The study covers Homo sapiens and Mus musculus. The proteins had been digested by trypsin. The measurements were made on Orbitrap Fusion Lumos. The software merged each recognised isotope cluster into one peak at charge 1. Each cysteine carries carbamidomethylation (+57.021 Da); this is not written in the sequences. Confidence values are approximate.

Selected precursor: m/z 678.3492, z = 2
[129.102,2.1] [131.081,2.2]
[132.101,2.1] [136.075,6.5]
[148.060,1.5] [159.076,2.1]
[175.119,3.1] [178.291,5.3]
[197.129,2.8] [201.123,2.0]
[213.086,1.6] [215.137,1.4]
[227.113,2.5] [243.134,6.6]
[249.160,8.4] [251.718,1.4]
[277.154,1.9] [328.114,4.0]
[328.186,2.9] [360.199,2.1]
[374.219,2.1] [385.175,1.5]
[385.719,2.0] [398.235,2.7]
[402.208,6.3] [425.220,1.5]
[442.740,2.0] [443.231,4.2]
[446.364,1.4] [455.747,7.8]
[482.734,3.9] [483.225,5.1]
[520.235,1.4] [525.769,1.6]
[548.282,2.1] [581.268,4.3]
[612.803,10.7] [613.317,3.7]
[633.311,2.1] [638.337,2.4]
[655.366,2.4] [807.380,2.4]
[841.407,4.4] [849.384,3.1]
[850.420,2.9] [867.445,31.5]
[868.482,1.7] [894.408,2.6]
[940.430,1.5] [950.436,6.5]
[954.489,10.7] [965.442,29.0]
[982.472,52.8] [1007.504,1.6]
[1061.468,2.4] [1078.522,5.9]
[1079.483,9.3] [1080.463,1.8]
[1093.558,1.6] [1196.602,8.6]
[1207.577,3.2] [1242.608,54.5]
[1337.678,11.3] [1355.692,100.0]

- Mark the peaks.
  131.081 = a2, 132.101 = y1, 159.076 = b2, 243.134 = y2-H2O, 328.114 = int. PDD, 328.186 = b6²⁺, 402.208 = b4, 425.220 = b8-H2O²⁺, 482.734 = b9-H2O²⁺, 483.225 = b9-NH3²⁺, 548.282 = b10²⁺, 581.268 = int. PRPDD, 612.803 = b11²⁺, 638.337 = b6-NH3, 655.366 = b6, 850.420 = b8-NH3, 867.445 = b8, 954.489 = y8, 965.442 = b9-NH3, 982.472 = b9, 1078.522 = b10-NH3, 1093.558 = y9-NH3, 1207.577 = b11-NH3, 1355.692 = precursor

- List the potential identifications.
  ASSRPRPDDLEI
Chance of being right: 0.99
Other possibilities: none

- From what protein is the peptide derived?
  Gap junction alpha-1 protein (GJA1, P17302, Homo sapiens), residues 371 to 382; the same sequence is also encoded elsewhere (other genes: 1).

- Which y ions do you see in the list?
  y1 and y8.